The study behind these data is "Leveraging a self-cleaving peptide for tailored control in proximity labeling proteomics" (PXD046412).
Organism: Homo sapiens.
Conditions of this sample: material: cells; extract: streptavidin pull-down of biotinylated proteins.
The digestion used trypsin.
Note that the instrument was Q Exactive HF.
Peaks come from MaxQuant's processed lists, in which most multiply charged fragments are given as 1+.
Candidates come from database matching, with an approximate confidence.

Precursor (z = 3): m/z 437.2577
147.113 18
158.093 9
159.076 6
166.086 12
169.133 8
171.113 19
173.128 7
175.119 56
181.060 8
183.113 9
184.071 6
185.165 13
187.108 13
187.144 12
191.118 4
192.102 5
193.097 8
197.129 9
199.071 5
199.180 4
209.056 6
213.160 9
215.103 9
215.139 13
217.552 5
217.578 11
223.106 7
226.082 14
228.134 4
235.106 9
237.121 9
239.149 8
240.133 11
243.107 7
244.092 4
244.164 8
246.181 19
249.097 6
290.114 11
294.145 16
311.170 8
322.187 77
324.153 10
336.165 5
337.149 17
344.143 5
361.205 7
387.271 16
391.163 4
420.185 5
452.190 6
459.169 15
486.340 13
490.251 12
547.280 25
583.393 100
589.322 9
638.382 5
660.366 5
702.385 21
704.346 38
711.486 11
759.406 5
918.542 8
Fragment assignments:
y1+: 175.119
y3+: 387.271
y4+: 486.340
y5+: 583.393
y6+: 711.486
b2+: 244.092
y1-NH3+: 158.093
b2-H2O+: 226.082
Proposed peptide: ENINQKPVVLR
Confidence in the match: very strong
Monoisotopic mass: 1308.7514 Da
Mass error: -0.1 ppm
Bonds covered: 6 of 10
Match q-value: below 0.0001
Taxon: Homo sapiens
Precursor neutral mass: 1308.751 Da
Stretches of unproven order: E1-N2, I3-Q5, V9-L10